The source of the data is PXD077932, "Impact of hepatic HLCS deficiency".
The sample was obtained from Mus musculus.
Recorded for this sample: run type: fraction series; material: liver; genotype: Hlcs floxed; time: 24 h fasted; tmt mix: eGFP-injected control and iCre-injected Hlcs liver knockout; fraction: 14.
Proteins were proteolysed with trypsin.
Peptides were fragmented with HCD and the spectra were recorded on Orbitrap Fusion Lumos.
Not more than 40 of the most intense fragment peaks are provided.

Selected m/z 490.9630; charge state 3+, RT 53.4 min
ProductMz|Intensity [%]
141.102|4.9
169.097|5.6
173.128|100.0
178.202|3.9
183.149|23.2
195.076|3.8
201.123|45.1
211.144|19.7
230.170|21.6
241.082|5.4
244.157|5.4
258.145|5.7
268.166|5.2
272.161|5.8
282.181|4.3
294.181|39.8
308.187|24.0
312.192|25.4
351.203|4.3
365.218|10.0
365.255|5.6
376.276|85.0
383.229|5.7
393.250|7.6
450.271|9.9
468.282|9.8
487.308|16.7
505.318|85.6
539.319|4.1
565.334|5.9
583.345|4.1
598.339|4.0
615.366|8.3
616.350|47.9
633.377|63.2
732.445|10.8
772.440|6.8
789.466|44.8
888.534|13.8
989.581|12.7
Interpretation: SLAPLTVGVQEK[TMT6plex]
Match probability: 99%
Modifications: a TMT 6/10/11-plex tag on K12 | Precursor error: +1.0 ppm | Explained intensity: 93% | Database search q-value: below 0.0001 | Protein match: Apolipoprotein A-IV (Apoa4, P06728) | Residues: 222-233 | Order taken from the database: S1-L2, P4-L5
Peak assignments: a2 (173.128) | y2 (505.318) | y1 (376.276) | y3 (633.377) | y3-17 (616.350) | b2 (201.123) | y5 (789.466) | PLT-18 internal (294.181) | PLT internal (312.192) | y3-18^2 (308.187) | PL-28 internal (183.149) | cleaved tag (230.170) | PL internal (211.144) | y2-18 (487.308) | y6 (888.534) | y7 (989.581) | y4 (732.445) | PLTVG internal (468.282) | y3-18 (615.366) | y5-17 (772.440) | b6-18 (565.334) | b3 (272.161) | TVG internal (258.145) | APLT internal (383.229) | AP internal (169.097) | y2-18^2 (244.157) | AP-28 internal (141.102) | LAP internal (282.181) | b4-18 (351.203) | b6 (583.345)